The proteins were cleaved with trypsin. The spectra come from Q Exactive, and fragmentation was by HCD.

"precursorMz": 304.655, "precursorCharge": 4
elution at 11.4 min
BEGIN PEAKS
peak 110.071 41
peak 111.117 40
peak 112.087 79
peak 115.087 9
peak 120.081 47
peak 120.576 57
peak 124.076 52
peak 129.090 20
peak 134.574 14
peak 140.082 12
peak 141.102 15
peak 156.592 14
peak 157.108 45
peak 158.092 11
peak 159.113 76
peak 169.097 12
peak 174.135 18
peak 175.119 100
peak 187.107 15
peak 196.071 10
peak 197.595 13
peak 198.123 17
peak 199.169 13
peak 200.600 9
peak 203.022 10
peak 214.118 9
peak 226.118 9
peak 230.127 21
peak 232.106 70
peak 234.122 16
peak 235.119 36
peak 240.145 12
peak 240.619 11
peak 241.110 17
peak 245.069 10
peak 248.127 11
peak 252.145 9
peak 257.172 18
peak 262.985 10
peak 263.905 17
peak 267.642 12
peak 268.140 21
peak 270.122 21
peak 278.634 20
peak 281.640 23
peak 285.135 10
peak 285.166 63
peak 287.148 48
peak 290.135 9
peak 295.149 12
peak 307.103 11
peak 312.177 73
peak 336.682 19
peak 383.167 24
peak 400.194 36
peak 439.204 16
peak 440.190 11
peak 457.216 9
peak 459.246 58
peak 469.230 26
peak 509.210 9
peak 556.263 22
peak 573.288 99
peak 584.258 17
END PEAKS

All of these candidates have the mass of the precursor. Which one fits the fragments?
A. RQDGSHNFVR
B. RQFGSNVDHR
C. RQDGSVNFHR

Final answer: C, RQDGSVNFHR. Matched b and y ions per candidate: 6 for A, 4 for B and 12 for C.

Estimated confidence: 0.99
Assignments:
m/z 110.071: Imm-H
m/z 112.087: Imm-R-NH3
m/z 120.081: Imm-F
m/z 134.574: b2-NH3²⁺
m/z 156.592: y2²⁺
m/z 157.108: y1-H2O
m/z 158.092: y1-NH3
m/z 159.113: SV-CO internal
m/z 169.097: SV-H2O internal
m/z 175.119: y1
m/z 187.107: SV internal
m/z 200.600: b3²⁺
m/z 214.118: VN internal
m/z 230.127: y3²⁺
m/z 257.172: a2
m/z 268.140: b2-NH3
m/z 278.634: y4-NH3²⁺
m/z 285.135: FH internal
m/z 285.166: b2
m/z 287.148: y4²⁺
m/z 295.149: y2-NH3
m/z 312.177: y2
m/z 336.682: y5²⁺
m/z 383.167: b3-NH3
m/z 400.194: b3
m/z 439.204: b4-H2O
m/z 440.190: b4-NH3
m/z 457.216: b4
m/z 459.246: y3
m/z 556.263: y4-NH3
m/z 573.288: y4